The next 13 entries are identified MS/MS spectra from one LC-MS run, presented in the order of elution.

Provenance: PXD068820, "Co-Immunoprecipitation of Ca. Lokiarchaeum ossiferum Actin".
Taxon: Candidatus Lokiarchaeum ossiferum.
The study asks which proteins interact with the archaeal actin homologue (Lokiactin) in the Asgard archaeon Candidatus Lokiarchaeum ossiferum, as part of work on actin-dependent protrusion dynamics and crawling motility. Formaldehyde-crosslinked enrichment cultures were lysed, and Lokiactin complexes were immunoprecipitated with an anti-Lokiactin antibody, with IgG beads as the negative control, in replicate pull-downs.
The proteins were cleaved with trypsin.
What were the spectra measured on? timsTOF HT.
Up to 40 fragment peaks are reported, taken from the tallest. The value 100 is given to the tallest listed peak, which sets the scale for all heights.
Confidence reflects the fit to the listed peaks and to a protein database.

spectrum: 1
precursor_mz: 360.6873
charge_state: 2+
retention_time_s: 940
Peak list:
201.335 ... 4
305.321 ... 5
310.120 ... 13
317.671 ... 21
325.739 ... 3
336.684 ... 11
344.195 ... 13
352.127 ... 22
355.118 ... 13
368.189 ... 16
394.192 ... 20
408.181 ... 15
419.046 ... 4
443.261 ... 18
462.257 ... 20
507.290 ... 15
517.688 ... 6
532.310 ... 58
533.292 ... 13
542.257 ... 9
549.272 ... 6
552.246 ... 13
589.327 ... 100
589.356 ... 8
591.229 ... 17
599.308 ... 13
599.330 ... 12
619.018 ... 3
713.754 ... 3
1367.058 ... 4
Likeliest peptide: MGNISAK
Conf.: highly likely, 85%
Other contenders: none close
Molecular formula: C29H53N9O10S
Monoisotopic mass: 719.3636 Da
Backbone bonds with an ion: 2 of 6
Measured neutral mass: 719.360 Da
Stretches of unproven order: N3-K7
Annotation: 532.31 -> y5; 589.33 -> y6

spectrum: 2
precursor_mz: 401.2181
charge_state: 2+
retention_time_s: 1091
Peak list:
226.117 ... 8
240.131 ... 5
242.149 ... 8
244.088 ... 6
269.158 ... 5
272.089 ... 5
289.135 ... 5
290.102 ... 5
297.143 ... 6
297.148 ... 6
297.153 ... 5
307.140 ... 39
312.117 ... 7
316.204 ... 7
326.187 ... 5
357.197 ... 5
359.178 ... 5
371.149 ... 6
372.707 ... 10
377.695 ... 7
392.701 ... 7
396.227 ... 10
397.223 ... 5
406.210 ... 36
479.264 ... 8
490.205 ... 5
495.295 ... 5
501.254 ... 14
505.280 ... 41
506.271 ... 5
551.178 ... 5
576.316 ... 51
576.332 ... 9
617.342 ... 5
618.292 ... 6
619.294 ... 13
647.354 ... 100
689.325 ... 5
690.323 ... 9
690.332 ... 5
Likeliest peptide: GPAAVVC[+57.0215]K
Conf.: almost certain, 99%
Other contenders: none close
Molecular formula: C34H60N10O10S
Monoisotopic mass: 800.4215 Da
Backbone bonds with an ion: 6 of 7
Measured neutral mass: 800.422 Da
Stretches of unproven order: C7-K8
Annotation: 307.14 -> y2; 406.21 -> y3; 505.28 -> y4; 576.32 -> y5; 647.35 -> y6; 372.71 -> y7^2+; 226.12 -> b3; 297.15 -> b4; 396.23 -> b5; 495.30 -> b6; 289.14 -> y2-H2O; 269.16 -> a4; 392.70 -> parent-NH3^2+; 242.15 -> int AAV

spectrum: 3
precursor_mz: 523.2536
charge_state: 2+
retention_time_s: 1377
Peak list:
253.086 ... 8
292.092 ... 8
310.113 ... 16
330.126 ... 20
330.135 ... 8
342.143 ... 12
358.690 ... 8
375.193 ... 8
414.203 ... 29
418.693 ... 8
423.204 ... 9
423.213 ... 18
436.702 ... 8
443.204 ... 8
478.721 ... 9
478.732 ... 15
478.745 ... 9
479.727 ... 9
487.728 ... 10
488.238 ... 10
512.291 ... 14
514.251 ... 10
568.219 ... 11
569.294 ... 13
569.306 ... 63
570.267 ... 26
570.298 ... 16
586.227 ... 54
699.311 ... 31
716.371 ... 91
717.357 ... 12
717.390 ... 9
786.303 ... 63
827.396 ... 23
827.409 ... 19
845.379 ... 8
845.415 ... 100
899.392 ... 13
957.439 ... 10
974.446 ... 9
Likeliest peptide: AEEFGHDLK
Conf.: almost certain, 99%
Other contenders: none close
Molecular formula: C46H68N12O16
Monoisotopic mass: 1044.4876 Da
Backbone bonds with an ion: 7 of 8
Measured neutral mass: 1044.493 Da
Stretches of unproven order: H6-D7
Annotation: 512.29 -> y4; 569.31 -> y5; 716.37 -> y6; 358.69 -> y6^2+; 845.42 -> y7; 423.21 -> y7^2+; 974.45 -> y8; 487.73 -> y8^2+; 330.13 -> b3; 786.30 -> b7; 899.39 -> b8; 827.41 -> y7-H2O; 414.20 -> y7-H2O^2+; 957.44 -> y8-NH3; 478.73 -> y8-H2O^2+; 514.25 -> parent-H2O^2+; 310.11 -> int GHD

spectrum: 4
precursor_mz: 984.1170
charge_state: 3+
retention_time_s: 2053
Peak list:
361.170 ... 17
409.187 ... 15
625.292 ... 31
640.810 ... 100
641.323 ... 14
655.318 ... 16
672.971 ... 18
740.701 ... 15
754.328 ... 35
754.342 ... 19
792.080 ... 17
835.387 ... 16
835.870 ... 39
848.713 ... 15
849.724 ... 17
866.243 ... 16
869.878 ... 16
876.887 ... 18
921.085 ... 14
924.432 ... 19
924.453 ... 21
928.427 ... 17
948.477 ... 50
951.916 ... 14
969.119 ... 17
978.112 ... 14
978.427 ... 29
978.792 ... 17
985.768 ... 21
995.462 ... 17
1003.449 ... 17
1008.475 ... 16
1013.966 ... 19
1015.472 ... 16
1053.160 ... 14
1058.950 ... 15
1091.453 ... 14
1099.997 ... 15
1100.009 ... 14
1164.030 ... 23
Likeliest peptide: SRSSQTSTISYQDNDPSTAGIETYDAR
Conf.: highly likely, 90%
Other contenders: none close
Molecular formula: C120H188N36O51
Monoisotopic mass: 2949.3224 Da
Backbone bonds with an ion: 8 of 26
Measured neutral mass: 2949.329 Da
Stretches of unproven order: S1-T8, S10-Y11, Q12-D15, P16-T18, G20-I21, T23-R27
Annotation: 625.29 -> y5; 754.34 -> y6; 924.43 -> y8; 995.46 -> y9; 640.81 -> y12^2+; 876.89 -> y16^2+; 835.39 -> b8; 948.48 -> b9; 835.87 -> b15^2+; 978.43 -> b18^2+; 1013.97 -> b19^2+; 1100.00 -> y20-H2O^2+; 409.19 -> b8-H2O^2+; 978.11 -> parent-H2O^3+

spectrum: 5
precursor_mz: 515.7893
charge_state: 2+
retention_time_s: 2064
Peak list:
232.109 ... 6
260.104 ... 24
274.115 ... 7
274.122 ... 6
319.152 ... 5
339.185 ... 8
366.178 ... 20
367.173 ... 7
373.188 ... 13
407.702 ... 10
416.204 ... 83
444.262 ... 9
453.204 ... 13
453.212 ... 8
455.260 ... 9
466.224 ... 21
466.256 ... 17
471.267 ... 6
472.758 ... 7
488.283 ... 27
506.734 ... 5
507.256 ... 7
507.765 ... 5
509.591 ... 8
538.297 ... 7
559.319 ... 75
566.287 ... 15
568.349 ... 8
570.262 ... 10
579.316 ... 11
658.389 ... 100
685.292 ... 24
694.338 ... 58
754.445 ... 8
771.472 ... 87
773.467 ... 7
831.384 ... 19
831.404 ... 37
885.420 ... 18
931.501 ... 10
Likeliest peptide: VC[+57.0215]LVAGNLGK
Conf.: almost certain, 99%
Other contenders: none close
Molecular formula: C44H79N13O13S
Monoisotopic mass: 1029.5641 Da
Backbone bonds with an ion: 5 of 9
Measured neutral mass: 1029.564 Da
Stretches of unproven order: G6-K10
Annotation: 488.28 -> y5; 559.32 -> y6; 658.39 -> y7; 771.47 -> y8; 931.50 -> y9; 466.26 -> y9^2+; 260.10 -> b2; 373.19 -> b3; 754.45 -> y8-NH3; 232.11 -> a2; 274.12 -> int C[+57.0215]L

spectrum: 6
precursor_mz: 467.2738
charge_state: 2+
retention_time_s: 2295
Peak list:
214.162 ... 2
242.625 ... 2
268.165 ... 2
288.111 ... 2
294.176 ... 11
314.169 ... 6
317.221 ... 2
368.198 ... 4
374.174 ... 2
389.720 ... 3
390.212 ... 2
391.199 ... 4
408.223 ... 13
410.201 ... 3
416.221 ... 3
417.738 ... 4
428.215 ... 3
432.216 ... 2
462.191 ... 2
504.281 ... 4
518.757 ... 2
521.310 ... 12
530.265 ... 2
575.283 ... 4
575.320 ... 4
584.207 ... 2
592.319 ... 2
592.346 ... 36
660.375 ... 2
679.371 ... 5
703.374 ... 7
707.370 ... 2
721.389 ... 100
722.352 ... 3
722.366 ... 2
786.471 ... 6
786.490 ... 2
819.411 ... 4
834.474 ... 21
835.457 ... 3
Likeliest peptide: VIEAINFK
Conf.: almost certain, 99%
Other contenders: none close
Molecular formula: C44H72N10O12
Monoisotopic mass: 932.5331 Da
Backbone bonds with an ion: 5 of 7
Measured neutral mass: 932.533 Da
Stretches of unproven order: N6-K8
Annotation: 408.22 -> y3; 521.31 -> y4; 592.35 -> y5; 721.39 -> y6; 834.47 -> y7; 417.74 -> y7^2+; 390.21 -> y3-H2O; 391.20 -> y3-NH3; 504.28 -> y4-NH3; 575.32 -> y5-NH3; 703.37 -> y6-H2O; 314.17 -> int IEA; 428.22 -> int EAIN

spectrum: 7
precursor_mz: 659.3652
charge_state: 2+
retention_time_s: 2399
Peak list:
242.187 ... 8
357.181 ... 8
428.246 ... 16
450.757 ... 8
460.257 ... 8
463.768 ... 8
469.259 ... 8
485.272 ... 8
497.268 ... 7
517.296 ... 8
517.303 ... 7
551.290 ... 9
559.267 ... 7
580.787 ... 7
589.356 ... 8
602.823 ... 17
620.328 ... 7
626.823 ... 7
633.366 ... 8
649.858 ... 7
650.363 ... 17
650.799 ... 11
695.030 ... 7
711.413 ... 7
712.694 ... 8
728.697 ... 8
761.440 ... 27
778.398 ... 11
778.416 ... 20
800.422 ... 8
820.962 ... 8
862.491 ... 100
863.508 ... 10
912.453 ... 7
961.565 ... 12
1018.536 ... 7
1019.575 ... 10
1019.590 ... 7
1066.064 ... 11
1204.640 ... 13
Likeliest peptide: LGEGVTTASILEK
Conf.: highly likely, 90%
Other contenders: none close
Molecular formula: C57H100N14O21
Monoisotopic mass: 1316.7187 Da
Backbone bonds with an ion: 5 of 12
Measured neutral mass: 1316.716 Da
Stretches of unproven order: G2-G4, T7-A8, S9-K13
Annotation: 589.36 -> y5; 761.44 -> y7; 862.49 -> y8; 961.57 -> y9; 1204.64 -> y12; 602.82 -> y12^2+; 357.18 -> b4; 650.36 -> parent-H2O^2+

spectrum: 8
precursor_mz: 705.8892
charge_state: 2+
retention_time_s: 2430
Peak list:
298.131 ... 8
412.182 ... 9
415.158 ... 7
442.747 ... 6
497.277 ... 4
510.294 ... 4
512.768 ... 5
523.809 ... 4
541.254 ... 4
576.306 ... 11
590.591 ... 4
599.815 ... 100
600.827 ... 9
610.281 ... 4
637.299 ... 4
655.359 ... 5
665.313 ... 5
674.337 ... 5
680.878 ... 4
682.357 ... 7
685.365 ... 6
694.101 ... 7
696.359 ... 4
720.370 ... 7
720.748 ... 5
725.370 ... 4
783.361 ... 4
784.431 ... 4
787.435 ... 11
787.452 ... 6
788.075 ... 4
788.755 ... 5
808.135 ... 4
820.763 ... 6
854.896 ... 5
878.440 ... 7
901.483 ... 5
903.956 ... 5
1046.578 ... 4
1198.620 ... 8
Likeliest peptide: IVPAENPTFIPGR
Conf.: highly likely, 90%
Other contenders: none close
Molecular formula: C65H103N17O18
Monoisotopic mass: 1409.7667 Da
Backbone bonds with an ion: 3 of 12
Measured neutral mass: 1409.764 Da
Stretches of unproven order: I1-V2, P3-E5, P7-R13
Annotation: 787.45 -> y7; 901.48 -> y8; 1198.62 -> y11; 599.82 -> y11^2+; 510.29 -> b5; 412.18 -> int PAEN; 610.28 -> int PAENPT

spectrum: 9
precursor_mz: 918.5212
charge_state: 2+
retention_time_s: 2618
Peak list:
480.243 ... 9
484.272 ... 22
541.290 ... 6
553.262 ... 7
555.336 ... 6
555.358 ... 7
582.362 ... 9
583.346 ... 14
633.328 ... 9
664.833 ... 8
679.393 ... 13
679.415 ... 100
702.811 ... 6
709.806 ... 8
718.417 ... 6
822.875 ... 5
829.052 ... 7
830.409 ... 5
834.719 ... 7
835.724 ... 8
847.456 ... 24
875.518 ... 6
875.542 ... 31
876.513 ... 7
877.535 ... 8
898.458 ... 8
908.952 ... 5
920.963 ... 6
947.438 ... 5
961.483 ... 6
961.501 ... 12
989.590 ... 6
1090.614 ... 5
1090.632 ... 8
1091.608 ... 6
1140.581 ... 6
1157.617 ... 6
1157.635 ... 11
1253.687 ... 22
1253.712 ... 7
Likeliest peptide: LIEAGVYTNPVPPPAAVK
Conf.: highly likely, 90%
Other contenders: none close
Molecular formula: C86H138N20O24
Monoisotopic mass: 1835.0193 Da
Backbone bonds with an ion: 7 of 17
Measured neutral mass: 1835.028 Da
Stretches of unproven order: L1-G5, P10-V11, P13-K18
Annotation: 582.36 -> y6; 679.42 -> y7; 875.54 -> y9; 989.59 -> y10; 1090.63 -> y11; 1253.69 -> y12; 484.27 -> b5; 583.35 -> b6; 847.46 -> b8; 961.50 -> b9; 1157.62 -> b11; 1140.58 -> b11-NH3

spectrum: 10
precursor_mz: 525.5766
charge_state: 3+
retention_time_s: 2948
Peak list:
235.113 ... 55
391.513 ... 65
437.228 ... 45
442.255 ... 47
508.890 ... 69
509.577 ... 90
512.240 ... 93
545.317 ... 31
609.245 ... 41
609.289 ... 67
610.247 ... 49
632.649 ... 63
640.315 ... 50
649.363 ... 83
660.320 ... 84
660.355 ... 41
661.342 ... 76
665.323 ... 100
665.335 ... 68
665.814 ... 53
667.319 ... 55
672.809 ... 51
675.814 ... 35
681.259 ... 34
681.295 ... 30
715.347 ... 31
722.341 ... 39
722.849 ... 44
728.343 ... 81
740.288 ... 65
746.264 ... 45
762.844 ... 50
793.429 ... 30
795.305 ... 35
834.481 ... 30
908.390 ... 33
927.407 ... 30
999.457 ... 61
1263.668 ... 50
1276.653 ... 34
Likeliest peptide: MNPHEMWNIFQK
Conf.: highly likely, 90%
Other contenders: none close
Molecular formula: C71H103N19O18S2
Monoisotopic mass: 1573.7170 Da
Backbone bonds with an ion: 5 of 11
Measured neutral mass: 1573.708 Da
Stretches of unproven order: P3-E5, N8-K12
Annotation: 649.36 -> y5; 665.32 -> y10^2+; 722.34 -> y11^2+; 609.25 -> b5; 740.29 -> b6; 722.85 -> y11^2+ M+1

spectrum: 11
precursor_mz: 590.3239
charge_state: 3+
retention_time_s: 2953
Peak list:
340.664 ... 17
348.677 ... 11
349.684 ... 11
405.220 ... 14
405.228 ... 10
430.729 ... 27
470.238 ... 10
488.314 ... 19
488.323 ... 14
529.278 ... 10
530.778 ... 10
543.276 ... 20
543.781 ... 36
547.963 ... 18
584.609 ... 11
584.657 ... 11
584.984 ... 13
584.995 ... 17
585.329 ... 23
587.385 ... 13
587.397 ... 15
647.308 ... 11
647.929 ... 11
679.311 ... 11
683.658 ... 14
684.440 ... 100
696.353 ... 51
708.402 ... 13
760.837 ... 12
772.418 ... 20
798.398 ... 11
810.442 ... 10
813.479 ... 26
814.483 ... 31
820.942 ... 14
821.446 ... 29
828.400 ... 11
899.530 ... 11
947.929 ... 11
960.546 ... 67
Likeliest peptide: KPEFGHIFEPVLLSR
Conf.: almost certain, 99%
Other contenders: none close
Molecular formula: C84H129N21O21
Monoisotopic mass: 1767.9672 Da
Backbone bonds with an ion: 8 of 14
Measured neutral mass: 1767.950 Da
Stretches of unproven order: E3-H6, L12-R15
Annotation: 488.32 -> y4; 587.39 -> y5; 684.44 -> y6; 813.48 -> y7; 960.55 -> y8; 772.42 -> y13^2+; 820.94 -> y14^2+; 696.35 -> b6; 348.68 -> b6^2+; 405.22 -> b7^2+; 543.28 -> b9^2+; 679.31 -> b6-NH3; 470.24 -> b8-NH3^2+; 584.66 -> parent-NH3^3+; 585.00 -> parent-NH3^3+ M+1; 585.33 -> parent-NH3^3+ M+2

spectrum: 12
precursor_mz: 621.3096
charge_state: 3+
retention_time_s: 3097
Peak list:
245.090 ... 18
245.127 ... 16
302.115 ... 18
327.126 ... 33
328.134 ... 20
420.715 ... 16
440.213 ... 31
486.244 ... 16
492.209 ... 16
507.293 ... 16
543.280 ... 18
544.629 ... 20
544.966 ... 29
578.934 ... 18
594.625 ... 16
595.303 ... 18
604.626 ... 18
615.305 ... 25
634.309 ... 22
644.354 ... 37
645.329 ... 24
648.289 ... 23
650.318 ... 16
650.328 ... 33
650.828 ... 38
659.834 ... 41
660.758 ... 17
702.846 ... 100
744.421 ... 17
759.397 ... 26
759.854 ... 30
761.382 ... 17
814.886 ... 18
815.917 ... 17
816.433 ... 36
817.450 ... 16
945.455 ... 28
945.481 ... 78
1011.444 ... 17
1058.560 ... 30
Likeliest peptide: ESQISQMISDVHFNVK
Conf.: highly likely, 90%
Other contenders: none close
Molecular formula: C80H128N22O27S
Monoisotopic mass: 1860.9040 Da
Backbone bonds with an ion: 7 of 15
Measured neutral mass: 1860.907 Da
Stretches of unproven order: E1-Q3, S5-Q6, S9-V11, F13-K16
Annotation: 507.29 -> y4; 644.35 -> y5; 945.48 -> y8; 1058.56 -> y9; 595.30 -> y10^2+; 702.85 -> y12^2+; 759.40 -> y13^2+; 420.72 -> y7-H2O^2+; 650.33 -> y11-H2O^2+; 650.83 -> y11-NH3^2+; 327.13 -> b3-H2O; 440.21 -> b4-H2O; 615.31 -> parent-H2O^3+

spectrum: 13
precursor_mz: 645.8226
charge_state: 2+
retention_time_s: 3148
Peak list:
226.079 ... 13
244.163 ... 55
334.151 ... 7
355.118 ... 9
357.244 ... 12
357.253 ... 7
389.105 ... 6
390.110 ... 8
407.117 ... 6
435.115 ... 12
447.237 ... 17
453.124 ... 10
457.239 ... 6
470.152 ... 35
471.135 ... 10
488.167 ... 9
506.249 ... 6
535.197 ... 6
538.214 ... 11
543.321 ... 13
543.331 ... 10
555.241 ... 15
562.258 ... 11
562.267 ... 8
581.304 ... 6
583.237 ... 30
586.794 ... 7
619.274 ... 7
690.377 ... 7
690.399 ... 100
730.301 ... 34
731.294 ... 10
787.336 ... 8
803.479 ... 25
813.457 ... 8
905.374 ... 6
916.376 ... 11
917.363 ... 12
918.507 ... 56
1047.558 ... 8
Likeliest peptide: ENEDIFWIPK
Conf.: almost certain, 99%
Other contenders: none close
Molecular formula: C61H87N13O18
Monoisotopic mass: 1289.6292 Da
Backbone bonds with an ion: 8 of 9
Measured neutral mass: 1289.631 Da
Stretches of unproven order: P9-K10
Annotation: 244.16 -> y2; 357.25 -> y3; 543.33 -> y4; 690.40 -> y5; 803.48 -> y6; 918.51 -> y7; 1047.56 -> y8; 581.30 -> y9^2+; 488.17 -> b4; 226.08 -> b2-H2O; 355.12 -> b3-H2O; 470.15 -> b4-H2O; 471.14 -> b4-NH3; 583.24 -> b5-H2O; 730.30 -> b6-H2O; 731.29 -> b6-NH3; 916.38 -> b7-H2O; 917.36 -> b7-NH3; 562.27 -> int DIFW